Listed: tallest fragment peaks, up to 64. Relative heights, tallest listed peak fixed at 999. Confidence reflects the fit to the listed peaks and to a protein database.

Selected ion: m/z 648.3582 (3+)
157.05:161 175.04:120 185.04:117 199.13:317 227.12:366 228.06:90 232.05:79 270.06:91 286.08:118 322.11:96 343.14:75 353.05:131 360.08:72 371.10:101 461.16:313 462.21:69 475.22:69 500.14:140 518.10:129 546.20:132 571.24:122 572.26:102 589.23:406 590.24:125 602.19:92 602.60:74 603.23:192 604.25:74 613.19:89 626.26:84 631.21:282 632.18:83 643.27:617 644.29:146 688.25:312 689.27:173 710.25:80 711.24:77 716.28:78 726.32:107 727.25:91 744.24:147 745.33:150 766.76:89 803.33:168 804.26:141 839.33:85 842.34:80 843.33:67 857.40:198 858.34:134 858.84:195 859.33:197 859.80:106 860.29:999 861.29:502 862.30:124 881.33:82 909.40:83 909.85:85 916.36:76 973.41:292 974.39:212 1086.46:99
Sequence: ILLPDGTFLIGDVQTQGR
ID confidence: 0.99
Modifications: none
Theoretical neutral mass: 1942.0524 Da
Intensity explained: 56%
Protein's organism: Trichodesmium erythraeum
Order taken from the database: L3-T7
Annotation: 157.05 (y1-18), 175.04 (y1), 199.13 (a2), 227.12 (b2), 232.05 (y2), 322.11 (b3-18), 343.14 (y3-17), 360.08 (y3), 461.16 (y4), 462.21 (y4 M+1), 571.24 (y5-18 or b11^2), 589.23 (y5), 590.24 (y5 M+1), 688.25 (y6), 689.27 (y6 M+1), 710.25 (b7), 803.33 (y7), 839.33 (b8-18), 842.34 (y8-18), 857.40 (b8), 858.34 (b8 M+1), 859.33 (y16^2), 860.29 (y8), 861.29 (y8 M+1), 973.41 (y9), 974.39 (y9 M+1), 1086.46 (y10)

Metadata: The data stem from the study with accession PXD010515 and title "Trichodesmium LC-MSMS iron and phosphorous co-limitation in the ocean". organism=Trichodesmium erythraeum IMS101. Enzymatic digestion was performed using trypsin. The measurements were made on Orbitrap Fusion. Fragment m/z values are accurate only to about 0.5.